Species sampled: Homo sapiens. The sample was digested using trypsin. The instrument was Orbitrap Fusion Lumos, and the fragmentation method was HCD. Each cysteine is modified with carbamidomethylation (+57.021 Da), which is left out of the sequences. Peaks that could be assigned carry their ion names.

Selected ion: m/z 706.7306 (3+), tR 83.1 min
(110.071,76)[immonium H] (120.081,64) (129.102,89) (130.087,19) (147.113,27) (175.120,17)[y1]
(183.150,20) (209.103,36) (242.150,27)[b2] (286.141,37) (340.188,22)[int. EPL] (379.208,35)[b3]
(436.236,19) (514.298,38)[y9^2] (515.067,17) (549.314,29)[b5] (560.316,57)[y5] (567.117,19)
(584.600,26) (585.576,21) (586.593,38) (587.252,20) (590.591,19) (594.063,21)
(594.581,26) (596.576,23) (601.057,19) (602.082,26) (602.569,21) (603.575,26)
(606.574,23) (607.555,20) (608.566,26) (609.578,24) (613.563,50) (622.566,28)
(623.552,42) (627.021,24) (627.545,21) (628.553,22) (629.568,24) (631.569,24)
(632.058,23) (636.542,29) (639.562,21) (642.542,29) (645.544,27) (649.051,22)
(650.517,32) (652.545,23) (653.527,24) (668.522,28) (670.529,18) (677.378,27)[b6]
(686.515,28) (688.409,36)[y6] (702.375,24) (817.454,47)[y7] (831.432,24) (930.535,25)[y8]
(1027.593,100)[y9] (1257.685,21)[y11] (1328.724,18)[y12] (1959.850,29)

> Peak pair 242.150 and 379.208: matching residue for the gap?
Between the peaks lies a gap of 137.058, matching histidine (H), for which the residue mass is 137.059.

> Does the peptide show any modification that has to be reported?
No, none.

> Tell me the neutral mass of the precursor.
It comes to 2117.170 Da, via (m/z − 1.00728) × 3.

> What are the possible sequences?
IQHAVQLATEPLEKAVQSR
Confidence: high, 99%
Other possibilities: none in contention

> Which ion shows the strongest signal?
The ion at m/z 1027.593 is y9, corresponding to the last 9 residues (PLEKAVQSR), charge 1+.